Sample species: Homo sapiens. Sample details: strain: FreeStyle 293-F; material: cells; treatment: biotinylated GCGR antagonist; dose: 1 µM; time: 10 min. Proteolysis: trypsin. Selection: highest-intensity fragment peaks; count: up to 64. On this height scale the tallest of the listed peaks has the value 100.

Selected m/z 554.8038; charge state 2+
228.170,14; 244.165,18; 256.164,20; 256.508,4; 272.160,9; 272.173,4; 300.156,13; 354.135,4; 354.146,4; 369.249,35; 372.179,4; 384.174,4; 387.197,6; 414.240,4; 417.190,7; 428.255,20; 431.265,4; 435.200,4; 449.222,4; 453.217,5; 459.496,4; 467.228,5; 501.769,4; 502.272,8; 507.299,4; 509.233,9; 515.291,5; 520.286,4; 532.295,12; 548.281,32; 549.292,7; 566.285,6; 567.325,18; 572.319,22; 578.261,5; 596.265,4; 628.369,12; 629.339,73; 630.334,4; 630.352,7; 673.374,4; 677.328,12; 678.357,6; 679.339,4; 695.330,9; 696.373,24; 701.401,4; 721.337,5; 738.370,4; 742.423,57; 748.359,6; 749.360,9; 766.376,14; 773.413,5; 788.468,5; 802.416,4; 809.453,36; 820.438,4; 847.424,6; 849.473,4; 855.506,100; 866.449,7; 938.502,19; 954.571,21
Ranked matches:
#1 (cam)-LEIEHSVPK (confidence 85%)
#2 none of these (confidence 15%)
Modified residues: carbamidomethylation on the N-terminus | Formula: C49H81N13O16 | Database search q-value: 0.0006 | Neutral mass: 1107.593 Da | Order taken from the database: P8-K9
Identified fragments:
* 244.17 = y2
* 272.16 = a2
* 300.16 = b2
* 372.18 = internal EIE
* 467.23 = internal IEHS
* 509.23 = internal EIEH
* 567.33 = y5
* 678.36 = y6-H2O
* 679.34 = b5
* 696.37 = y6
* 748.36 = b6-H2O
* 766.38 = b6
* 809.45 = y7
* 847.42 = b7-H2O
* 938.50 = y8